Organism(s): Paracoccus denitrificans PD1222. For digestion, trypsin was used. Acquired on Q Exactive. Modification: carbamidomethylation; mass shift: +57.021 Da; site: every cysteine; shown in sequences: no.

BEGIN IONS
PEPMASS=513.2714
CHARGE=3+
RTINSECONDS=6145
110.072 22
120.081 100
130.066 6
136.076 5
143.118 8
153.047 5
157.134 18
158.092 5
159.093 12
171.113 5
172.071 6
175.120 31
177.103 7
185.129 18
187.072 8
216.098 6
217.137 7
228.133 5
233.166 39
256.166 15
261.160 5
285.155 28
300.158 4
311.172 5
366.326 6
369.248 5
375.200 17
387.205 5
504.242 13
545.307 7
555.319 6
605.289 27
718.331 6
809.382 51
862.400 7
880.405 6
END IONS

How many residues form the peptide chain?
It contains 14 residues.

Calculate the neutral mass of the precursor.
By the relation M = (m/z − 1.00728) × 3, M is 1536.792 Da.

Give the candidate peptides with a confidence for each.
FILGNLAGFTEAER - very high, 99%

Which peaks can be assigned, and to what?
175.120 y1; 375.200 y3; 504.242 y4; 605.289 y5; 809.382 y7; 880.405 y8; 261.160 b2; 545.307 b5; 158.092 y1-NH3; 862.400 y8-H2O; 233.166 a2; 143.118 int(LG-CO); 157.134 int(LA-CO); 171.113 int(LG); 172.071 int(GN); 185.129 int(LA); 228.133 int(NL); 285.155 int(LGN); 120.081 F immonium

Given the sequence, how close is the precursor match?
Calculation gives m/z 513.2718, hence an error of -0.8 ppm.

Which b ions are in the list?
b2 and b5.